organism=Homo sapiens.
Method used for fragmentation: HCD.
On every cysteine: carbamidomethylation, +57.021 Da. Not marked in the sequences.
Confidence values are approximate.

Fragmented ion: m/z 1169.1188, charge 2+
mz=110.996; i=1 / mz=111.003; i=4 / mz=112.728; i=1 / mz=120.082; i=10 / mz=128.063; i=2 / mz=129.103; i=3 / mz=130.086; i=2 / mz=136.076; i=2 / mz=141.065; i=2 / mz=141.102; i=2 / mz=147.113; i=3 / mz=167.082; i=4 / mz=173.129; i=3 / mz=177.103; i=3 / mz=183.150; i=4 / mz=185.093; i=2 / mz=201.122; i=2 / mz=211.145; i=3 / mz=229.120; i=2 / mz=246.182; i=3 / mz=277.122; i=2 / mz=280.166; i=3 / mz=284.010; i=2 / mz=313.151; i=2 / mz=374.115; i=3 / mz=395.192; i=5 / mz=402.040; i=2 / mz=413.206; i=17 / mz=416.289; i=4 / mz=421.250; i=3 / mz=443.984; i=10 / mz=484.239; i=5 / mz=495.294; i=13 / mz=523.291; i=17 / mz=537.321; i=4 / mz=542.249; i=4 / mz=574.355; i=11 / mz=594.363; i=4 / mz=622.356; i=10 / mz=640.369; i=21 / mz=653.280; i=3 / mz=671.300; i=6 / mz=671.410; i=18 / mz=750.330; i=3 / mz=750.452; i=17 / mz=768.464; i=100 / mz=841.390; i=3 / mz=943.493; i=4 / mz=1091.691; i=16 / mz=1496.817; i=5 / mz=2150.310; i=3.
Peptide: APSLDEEVFEEPLLPPGTGIVK
Confidence in the match: highly likely, 90%
Chemical formula: C107H169N23O35
Theoretical neutral mass: 2336.2151 Da
Explained intensity: 69%
Organism: Homo sapiens
Observed mass: 2336.223 Da
Order not shown by the fragments: A1-D5, E6-V8, F9-E11, P12-L14, G17-T18, G19-I20
Peaks accounted for:
mz=110.996; i=1; id=? / mz=111.003; i=4; id=? / mz=112.728; i=1; id=? / mz=120.082; i=10; id=imm(F) / mz=128.063; i=2; id=? / mz=129.103; i=3; id=y1-H2O / mz=130.086; i=2; id=y1-NH3 / mz=136.076; i=2; id=? / mz=141.065; i=2; id=? / mz=141.102; i=2; id=a2 / mz=147.113; i=3; id=y1 / mz=167.082; i=4; id=int(PS-H2O) / mz=173.129; i=3; id=int(SL-CO) / mz=177.103; i=3; id=? / mz=183.150; i=4; id=int(PL-CO) / mz=185.093; i=2; id=int(PS) / mz=201.122; i=2; id=int(SL) / mz=211.145; i=3; id=int(PL) / mz=229.120; i=2; id=int(LD) / mz=246.182; i=3; id=y2 / mz=277.122; i=2; id=? / mz=280.166; i=3; id=? / mz=284.010; i=2; id=? / mz=313.151; i=2; id=int(PGTG) / mz=374.115; i=3; id=? / mz=395.192; i=5; id=? / mz=402.040; i=2; id=? / mz=413.206; i=17; id=int(PSLD) / mz=416.289; i=4; id=y4 / mz=421.250; i=3; id=? / mz=443.984; i=10; id=? / mz=484.239; i=5; id=b5 / mz=495.294; i=13; id=? / mz=523.291; i=17; id=int(PPGTGI) / mz=537.321; i=4; id=? / mz=542.249; i=4; id=int(PSLDE) / mz=574.355; i=11; id=y6 / mz=594.363; i=4; id=? / mz=622.356; i=10; id=? / mz=640.369; i=21; id=? / mz=653.280; i=3; id=? / mz=671.300; i=6; id=? / mz=671.410; i=18; id=y7 / mz=750.330; i=3; id=? / mz=750.452; i=17; id=y8-H2O / mz=768.464; i=100; id=y8 / mz=841.390; i=3; id=b8 / mz=943.493; i=4; id=? / mz=1091.691; i=16; id=y11 / mz=1496.817; i=5; id=y14 / mz=2150.310; i=3; id=?.